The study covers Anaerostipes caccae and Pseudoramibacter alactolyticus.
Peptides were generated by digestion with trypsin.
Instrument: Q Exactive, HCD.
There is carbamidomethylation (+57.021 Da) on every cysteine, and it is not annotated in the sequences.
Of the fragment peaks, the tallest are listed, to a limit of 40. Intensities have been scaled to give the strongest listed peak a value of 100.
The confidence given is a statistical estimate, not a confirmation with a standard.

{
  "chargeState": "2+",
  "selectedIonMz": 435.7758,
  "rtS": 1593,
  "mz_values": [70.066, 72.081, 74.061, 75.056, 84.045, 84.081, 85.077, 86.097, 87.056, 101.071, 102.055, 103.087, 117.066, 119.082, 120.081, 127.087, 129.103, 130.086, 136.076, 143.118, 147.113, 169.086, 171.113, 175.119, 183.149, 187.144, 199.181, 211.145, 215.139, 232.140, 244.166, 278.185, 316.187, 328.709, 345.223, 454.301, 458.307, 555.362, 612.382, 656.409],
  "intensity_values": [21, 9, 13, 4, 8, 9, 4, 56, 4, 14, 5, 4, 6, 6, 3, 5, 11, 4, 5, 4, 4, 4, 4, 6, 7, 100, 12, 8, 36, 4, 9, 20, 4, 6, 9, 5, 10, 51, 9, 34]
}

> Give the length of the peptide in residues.
A total of 8 residues.

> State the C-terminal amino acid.
R, that is, arginine.

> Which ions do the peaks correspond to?
187.144 a2
86.097 Imm-L/I
555.362 y5
215.139 b2
656.409 y6
70.066 Imm-P
278.185 y5(2+)
74.061 a1
458.307 y4
345.223 y3
211.145 internal PL
183.149 internal PL-28
175.119 y1
328.709 y6(2+)
316.187 b3
143.118 internal IG-28
232.140 y2
171.113 internal IG

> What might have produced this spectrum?
TITPLIGR
Estimated confidence: 99%

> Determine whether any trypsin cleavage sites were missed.
No missed cleavages.

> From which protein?
Tail sheath protein subtilisin-like domain-containing protein (ANACAC_00611, B0MAN6, Anaerostipes caccae), residues 390 to 397.

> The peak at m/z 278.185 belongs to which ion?
m/z 278.185 is identified as y5(2+), representing the last 5 residues (PLIGR), charge 2+.

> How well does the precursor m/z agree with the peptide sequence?
The calculated m/z equals 435.7740; accordingly, the error equals +4.1 ppm.